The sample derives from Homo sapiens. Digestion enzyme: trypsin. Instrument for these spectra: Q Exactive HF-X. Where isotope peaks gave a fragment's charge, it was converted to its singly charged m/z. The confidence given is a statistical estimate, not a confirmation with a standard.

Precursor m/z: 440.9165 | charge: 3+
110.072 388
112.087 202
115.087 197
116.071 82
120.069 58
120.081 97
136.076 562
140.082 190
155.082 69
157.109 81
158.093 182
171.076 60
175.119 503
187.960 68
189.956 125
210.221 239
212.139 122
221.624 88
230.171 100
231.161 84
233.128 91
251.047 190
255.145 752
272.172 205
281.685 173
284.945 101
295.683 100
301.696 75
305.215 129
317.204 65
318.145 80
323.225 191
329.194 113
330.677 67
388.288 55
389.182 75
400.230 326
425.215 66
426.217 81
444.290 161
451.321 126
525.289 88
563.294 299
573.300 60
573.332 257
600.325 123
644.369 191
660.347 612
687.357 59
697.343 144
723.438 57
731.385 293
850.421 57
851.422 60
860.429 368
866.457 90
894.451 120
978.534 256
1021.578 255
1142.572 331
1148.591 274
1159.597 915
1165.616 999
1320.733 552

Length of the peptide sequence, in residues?
9 residues.

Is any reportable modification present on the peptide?
Yes, the peptide has a TMTpro tag on the N-terminus.

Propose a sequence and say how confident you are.
(+304.21)-REAPYGAPR
Estimated confidence: 0.99

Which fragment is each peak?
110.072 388 unassigned
112.087 202 imm(R-NH3)
115.087 197 unassigned
116.071 82 unassigned
120.069 58 unassigned
120.081 97 unassigned
136.076 562 imm(Y)
140.082 190 unassigned
155.082 69 unassigned
157.109 81 y1-H2O
158.093 182 y1-NH3
171.076 60 unassigned
175.119 503 y1
187.960 68 unassigned
189.956 125 unassigned
210.221 239 unassigned
212.139 122 unassigned
221.624 88 unassigned
230.171 100 unassigned
231.161 84 b1²⁺
233.128 91 unassigned
251.047 190 unassigned
255.145 752 y2-NH3
272.172 205 y2
281.685 173 unassigned
284.945 101 unassigned
295.683 100 b2²⁺
301.696 75 unassigned
305.215 129 cleaved tag
317.204 65 unassigned
318.145 80 int(PYG)
323.225 191 unassigned
329.194 113 unassigned
330.677 67 y6²⁺
388.288 55 unassigned
389.182 75 int(APYG)
400.230 326 y4
425.215 66 unassigned
426.217 81 unassigned
444.290 161 unassigned
451.321 126 unassigned
525.289 88 b7²⁺
563.294 299 y5
573.300 60 unassigned
573.332 257 b2-NH3
600.325 123 unassigned
644.369 191 b3-NH3
660.347 612 y6
687.357 59 unassigned
697.343 144 unassigned
723.438 57 unassigned
731.385 293 y7
850.421 57 unassigned
851.422 60 unassigned
860.429 368 y8
866.457 90 unassigned
894.451 120 unassigned
978.534 256 b6
1021.578 255 unassigned
1142.572 331 unassigned
1148.591 274 unassigned
1159.597 915 unassigned
1165.616 999 unassigned
1320.733 552 precursor

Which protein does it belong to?
Latent-transforming growth factor beta-binding protein 4 (LTBP4, Q8N2S1), residues 1462 to 1470.

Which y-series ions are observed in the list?
y1, y2, y4, y5, y6, y7 and y8.

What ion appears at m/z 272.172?
The peak at m/z 272.172 is y2: the last 2 residues (PR), charge 1+.

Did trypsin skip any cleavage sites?
1 (after R1).